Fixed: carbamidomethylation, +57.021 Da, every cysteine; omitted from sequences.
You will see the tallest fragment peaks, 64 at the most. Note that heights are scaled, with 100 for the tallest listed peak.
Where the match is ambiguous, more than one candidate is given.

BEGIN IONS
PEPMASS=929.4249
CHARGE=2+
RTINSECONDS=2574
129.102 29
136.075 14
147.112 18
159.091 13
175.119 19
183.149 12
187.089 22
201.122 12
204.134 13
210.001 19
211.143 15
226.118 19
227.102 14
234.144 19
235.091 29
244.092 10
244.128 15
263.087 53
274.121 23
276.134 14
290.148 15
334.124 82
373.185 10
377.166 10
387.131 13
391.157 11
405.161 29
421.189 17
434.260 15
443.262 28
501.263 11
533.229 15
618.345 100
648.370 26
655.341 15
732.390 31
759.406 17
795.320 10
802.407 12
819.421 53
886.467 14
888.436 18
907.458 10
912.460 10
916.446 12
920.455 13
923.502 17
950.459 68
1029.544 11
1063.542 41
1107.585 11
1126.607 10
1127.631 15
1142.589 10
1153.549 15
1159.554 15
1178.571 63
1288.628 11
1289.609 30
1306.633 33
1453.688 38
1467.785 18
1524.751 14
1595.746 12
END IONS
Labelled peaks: 147.11 y1+, 234.14 y2+, 434.26 y4+, 618.35 y6+, 732.39 y7+, 819.42 y8+, 950.46 y9+, 1063.54 y10+, 1178.57 y11+, 1306.63 y12+, 1453.69 y13+, 263.09 b2+, 334.12 b3+, 405.16 b4+, 795.32 b7+, 129.10 y1-H2O+, 1288.63 y12-H2O+, 1289.61 y12-NH3+, 235.09 a2+, 377.17 a4+, 201.12 internal-SI, 244.09 internal-QD, 274.12 internal-MAA, 276.13 internal-FQ, 290.15 internal-AAF, 421.19 internal-MAAF
Best hit: MMAAFQDIMSNPSSISK
ID confidence: 0.90
Monoisotopic mass: 1856.8471 Da; Mass error: -6.4 ppm; Matched intensity: 61%; Cleavages seen: 13 of 16; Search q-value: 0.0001; From protein: Hsp70 interacting protein HIP (TGGT1_232660, S7WBV4); Residues: 376-392; Observed mass: 1856.835 Da; Order not fixed by the main ion series: P12-S13, S14-I15

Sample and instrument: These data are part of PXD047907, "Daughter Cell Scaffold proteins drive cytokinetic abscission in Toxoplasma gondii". Sampled organism(s): Toxoplasma gondii GT1. Recorded for this sample: material: tachyzoites. The peptides result from digestion with trypsin. Tandem mass spectra were obtained on Q Exactive.